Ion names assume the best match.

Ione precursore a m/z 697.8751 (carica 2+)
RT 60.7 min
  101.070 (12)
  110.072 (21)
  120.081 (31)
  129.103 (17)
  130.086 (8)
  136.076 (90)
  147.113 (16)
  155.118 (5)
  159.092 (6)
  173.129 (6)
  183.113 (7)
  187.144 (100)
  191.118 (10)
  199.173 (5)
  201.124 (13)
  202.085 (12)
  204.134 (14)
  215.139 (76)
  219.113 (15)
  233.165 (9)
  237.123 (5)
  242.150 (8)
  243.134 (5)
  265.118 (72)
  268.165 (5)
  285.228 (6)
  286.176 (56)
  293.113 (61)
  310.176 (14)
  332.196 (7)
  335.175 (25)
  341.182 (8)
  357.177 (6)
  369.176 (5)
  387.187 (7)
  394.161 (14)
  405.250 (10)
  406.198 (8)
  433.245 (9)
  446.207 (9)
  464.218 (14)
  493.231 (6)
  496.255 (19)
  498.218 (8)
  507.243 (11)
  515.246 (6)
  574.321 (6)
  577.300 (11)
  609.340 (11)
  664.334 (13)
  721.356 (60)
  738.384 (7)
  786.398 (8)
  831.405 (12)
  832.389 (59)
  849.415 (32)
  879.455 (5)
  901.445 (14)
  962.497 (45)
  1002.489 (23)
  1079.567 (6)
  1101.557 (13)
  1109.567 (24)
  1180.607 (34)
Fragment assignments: [(187.144, "a2"), (215.139, "b2"), (721.356, "y7"), (832.389, "y8-NH3"), (286.176, "b3"), (962.497, "y9"), (1180.607, "y11"), (849.415, "y8"), (120.081, "immonium F"), (335.175, "y3"), (1109.567, "y10"), (129.103, "y1-H2O"), (147.113, "y1"), (219.113, "internal AF"), (204.134, "y2"), (464.218, "y4"), (201.124, "internal SL"), (664.334, "y6"), (831.405, "y8-H2O"), (101.070, "immonium Q"), (577.300, "y5"), (191.118, "internal AF-CO"), (405.250, "a4"), (433.245, "b4"), (446.207, "y4-H2O"), (242.150, "internal IQ"), (130.086, "y1-NH3"), (332.196, "internal LAF"), (387.187, "internal GSLE"), (183.113, "internal SL-H2O"), (173.129, "internal SL-CO"), (243.134, "internal LE"), (268.165, "b3-H2O")]
Top candidate: TLAFIQGSLEMGK
P(correct): 99%
Molecular formula: C62H103N15O19S; Precursor mass error: +5.8 ppm; Bonds covered: 11 of 12; Source protein: BMP family ABC transporter substrate-binding protein (tpn, A0A0B7GZX0); Observed mass: 1393.736 Da
Probable co-eluting peptide: YEVTYELWYK (2+, m/z 697.34): b2 293.113, y2 310.176, b4 493.231, y3 496.255, y4 609.340, y5 738.384, y6 901.445, y7 1002.489, y8 1101.557

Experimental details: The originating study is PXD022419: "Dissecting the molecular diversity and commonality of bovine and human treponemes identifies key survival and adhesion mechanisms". Cleaved with trypsin. Data were collected on Q Exactive.